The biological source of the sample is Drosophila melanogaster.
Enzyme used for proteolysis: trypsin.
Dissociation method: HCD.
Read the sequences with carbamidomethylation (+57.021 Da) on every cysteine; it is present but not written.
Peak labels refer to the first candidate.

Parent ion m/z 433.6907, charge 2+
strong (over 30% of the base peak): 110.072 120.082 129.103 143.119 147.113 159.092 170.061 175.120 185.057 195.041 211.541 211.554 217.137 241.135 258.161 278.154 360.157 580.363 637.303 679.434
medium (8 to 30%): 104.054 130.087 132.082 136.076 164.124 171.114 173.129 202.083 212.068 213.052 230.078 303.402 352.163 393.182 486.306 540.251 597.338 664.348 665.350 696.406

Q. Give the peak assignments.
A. 147.113 y1 +K, 278.154 y2 +M, 393.182 y3 +D, 540.251 y4 +F, 637.303 y5 +P, 230.078 b2 +DN, 129.103 y1-H2O, 130.087 y1-NH3, 212.068 b2-H2O, 213.052 b2-NH3, 202.083 a2, 360.157 int PFD, 104.054 Imm-M, 120.082 Imm-F

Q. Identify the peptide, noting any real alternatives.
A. DNPFDMK 0.99

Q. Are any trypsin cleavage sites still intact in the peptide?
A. Zero.

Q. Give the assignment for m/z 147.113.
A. m/z 147.113 represents y1, namely the last residue (K), charge 1+.

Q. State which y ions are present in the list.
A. y1, y2, y3, y4 and y5.

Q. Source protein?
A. RH49324p (COX5B, Q86NN8), residues 86 to 92.